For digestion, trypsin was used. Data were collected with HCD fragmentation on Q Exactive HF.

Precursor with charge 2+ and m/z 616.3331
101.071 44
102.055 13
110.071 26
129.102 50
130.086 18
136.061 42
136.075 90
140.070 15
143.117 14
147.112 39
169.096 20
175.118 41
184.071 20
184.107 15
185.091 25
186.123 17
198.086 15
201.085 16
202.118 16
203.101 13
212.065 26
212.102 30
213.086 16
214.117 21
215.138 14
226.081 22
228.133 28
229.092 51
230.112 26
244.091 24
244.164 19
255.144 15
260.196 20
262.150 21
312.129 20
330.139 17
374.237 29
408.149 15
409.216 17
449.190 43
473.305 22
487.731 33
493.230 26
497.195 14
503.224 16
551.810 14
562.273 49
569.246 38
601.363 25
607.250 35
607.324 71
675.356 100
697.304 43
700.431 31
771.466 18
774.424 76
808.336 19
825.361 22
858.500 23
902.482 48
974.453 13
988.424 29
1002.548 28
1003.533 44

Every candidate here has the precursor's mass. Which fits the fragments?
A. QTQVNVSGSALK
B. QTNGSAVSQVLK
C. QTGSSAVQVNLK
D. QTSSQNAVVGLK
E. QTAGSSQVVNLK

C, which is QTGSSAVQVNLK.

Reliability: 0.99
Explained peaks: 101.071 a1, 129.102 y1-H2O, 130.086 y1-NH3, 147.112 y1, 202.118 a2, 212.102 b2-H2O, 213.086 b2-NH3, 230.112 b2, 260.196 y2, 374.237 y3, 473.305 y4, 601.363 y5, 607.324 parent-H2O^2+, 700.431 y6, 771.466 y7, 858.500 y8, 1002.548 y10
Likely co-fragmented peptide: NNTQVLINC(cam)R, charge 2, m/z 616.31; its peaks: 175.118 y1, 229.092 b2, 330.139 b3, 449.190 y3, 562.273 y4, 675.356 y5, 774.424 y6, 902.482 y7, 1003.533 y8